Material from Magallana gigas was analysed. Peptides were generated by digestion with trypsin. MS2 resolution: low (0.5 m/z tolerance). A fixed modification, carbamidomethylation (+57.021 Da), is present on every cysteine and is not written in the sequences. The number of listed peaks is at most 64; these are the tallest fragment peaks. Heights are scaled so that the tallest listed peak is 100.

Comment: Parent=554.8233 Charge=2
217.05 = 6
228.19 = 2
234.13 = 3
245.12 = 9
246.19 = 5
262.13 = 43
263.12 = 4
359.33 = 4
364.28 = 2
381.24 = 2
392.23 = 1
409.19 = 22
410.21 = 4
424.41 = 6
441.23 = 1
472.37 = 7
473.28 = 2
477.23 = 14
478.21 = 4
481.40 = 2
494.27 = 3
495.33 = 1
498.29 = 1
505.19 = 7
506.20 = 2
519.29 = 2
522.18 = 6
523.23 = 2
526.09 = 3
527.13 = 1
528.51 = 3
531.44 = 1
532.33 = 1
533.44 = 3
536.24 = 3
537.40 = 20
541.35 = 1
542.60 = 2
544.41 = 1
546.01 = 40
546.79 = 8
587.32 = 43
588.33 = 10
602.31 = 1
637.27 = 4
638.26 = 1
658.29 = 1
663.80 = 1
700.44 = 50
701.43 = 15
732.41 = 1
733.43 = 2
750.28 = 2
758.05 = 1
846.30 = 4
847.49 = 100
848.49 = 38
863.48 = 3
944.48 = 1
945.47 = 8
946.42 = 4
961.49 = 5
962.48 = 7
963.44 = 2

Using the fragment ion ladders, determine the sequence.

A precursor at m/z 554.8233 with charge 2+ means a neutral mass of 1107.632 Da.

y series, read from the C-terminus, starting from water plus a proton (19.018):
y2 246.19: +227.17 = a gap (could be A + R, or K/Q + V, or L/I + N, in either order)
y3 359.33: +113.14 = L/I
y4 472.37: +113.04 = L/I
y5 587.32: +114.95 = D
y6 700.44: +113.12 = L/I
y7 847.49: +147.05 = F
y8 961.49: +114.00 = N
Between the last y ion and the whole peptide (MH+): 147.15 = F

b series, read from the N-terminus, starting from a proton (1.007):
b2 262.13: +261.12 = a gap (could be C(+57.02) + T, or F + N, or M(+15.99) + N, in either order)
b3 409.19: +147.06 = F
b4 522.18: +112.99 = L/I
b5 637.27: +115.09 = D
b6 750.28: +113.01 = L/I
b7 863.48: +113.20 = L/I
b8 962.48: +99.00 = V
Gap between the last b ion and the whole peptide (MH+, less water): 128.15 = K/Q

Sequence matched: FNFIDLLVK (theoretical mass 1107.633 Da). Note that the steps do not separate L from I or K from Q.

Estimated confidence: 0.99
Fragment ions: y2 +VK = 246.19 | y3 +L = 359.33 | y4 +L = 472.37 | y5 +D = 587.32 | y6 +I = 700.44 | y7 +F = 847.49 | y7²⁺ = 424.41 | y8 +N = 961.49 | y8²⁺ = 481.40 | b2 +FN = 262.13 | b3 +F = 409.19 | b4 +I = 522.18 | b5 +D = 637.27 | b6 +L = 750.28 | b7 +L = 863.48 | b8 +V = 962.48 | b2-NH3 = 245.12 | b4-NH3 = 505.19 | b6-NH3 = 733.43 | b8-NH3 = 945.47 | a2 = 234.13 | a4 = 494.27 | parent-H2O²⁺ = 546.01 | b3 13C = 410.21 | y4 13C = 473.28 | b4-NH3 13C = 506.20 | b4 13C = 523.23 | y5 13C = 588.33 | b5 13C = 638.26 | y6 13C = 701.43 | y7 13C = 848.49 | b8-NH3 13C = 946.42 | b8 13C = 963.44